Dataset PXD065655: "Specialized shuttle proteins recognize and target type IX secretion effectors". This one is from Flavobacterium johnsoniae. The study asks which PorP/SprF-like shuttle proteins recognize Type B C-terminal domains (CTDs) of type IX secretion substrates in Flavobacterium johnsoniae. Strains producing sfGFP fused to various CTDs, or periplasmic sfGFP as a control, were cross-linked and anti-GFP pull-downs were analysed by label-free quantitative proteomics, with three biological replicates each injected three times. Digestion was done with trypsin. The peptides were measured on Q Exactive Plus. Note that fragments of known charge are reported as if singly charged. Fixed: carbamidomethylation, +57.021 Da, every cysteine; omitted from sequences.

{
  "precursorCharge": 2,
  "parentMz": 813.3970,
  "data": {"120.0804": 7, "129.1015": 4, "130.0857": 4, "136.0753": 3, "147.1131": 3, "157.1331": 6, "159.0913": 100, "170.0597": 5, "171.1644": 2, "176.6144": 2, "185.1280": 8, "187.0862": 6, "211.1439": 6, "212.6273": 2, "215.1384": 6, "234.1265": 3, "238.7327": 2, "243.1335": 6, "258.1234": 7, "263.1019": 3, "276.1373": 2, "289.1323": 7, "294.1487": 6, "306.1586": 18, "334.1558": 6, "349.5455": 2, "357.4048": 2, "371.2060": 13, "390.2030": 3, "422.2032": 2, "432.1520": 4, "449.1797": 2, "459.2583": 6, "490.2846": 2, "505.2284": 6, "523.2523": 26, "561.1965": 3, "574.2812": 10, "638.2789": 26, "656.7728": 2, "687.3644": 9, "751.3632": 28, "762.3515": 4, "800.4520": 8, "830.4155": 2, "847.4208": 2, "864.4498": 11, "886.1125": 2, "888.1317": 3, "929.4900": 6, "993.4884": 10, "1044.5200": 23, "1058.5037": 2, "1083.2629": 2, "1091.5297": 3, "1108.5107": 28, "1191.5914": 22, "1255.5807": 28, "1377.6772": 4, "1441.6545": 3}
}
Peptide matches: {"LAWFDELLDTQM[Oxidation]K": "99%"}
Modified residues: oxidation on M12; Molecular formula: C74H112N16O23S; Calculated monoisotopic mass: 1624.7807 Da; Cleavages seen: 11 of 12; Species: Flavobacterium johnsoniae
Explained peaks:
m/z 159.0913: immonium W
m/z 1255.5807: y10
m/z 1108.5107: y9
m/z 751.3632: y6
m/z 523.2523: y4
m/z 638.2789: y5
m/z 1044.5200: y9-CH4SO
m/z 1191.5914: y10-CH4SO
m/z 306.1586: int(WF-CO)
m/z 371.2060: b3
m/z 864.4498: y7
m/z 993.4884: y8
m/z 574.2812: y5-CH4SO
m/z 687.3644: y6-CH4SO
m/z 185.1280: b2
m/z 800.4520: y7-CH4SO
m/z 120.0804: immonium F
m/z 258.1234: int(AW)
m/z 243.1335: int(EL)
m/z 215.1384: int(EL-CO)
m/z 334.1558: int(WF)
m/z 294.1487: y2
m/z 157.1331: a2
m/z 929.4900: y8-CH4SO
m/z 505.2284: int(FDEL)
m/z 762.3515: b6
m/z 130.0857: y1-NH3
m/z 129.1015: y1-H2O
m/z 147.1131: y1
m/z 1441.6545: y11
m/z 263.1019: int(FD)
m/z 422.2032: y3
m/z 276.1373: y2-H2O
m/z 449.1797: int(WFD)
m/z 847.4208: y7-NH3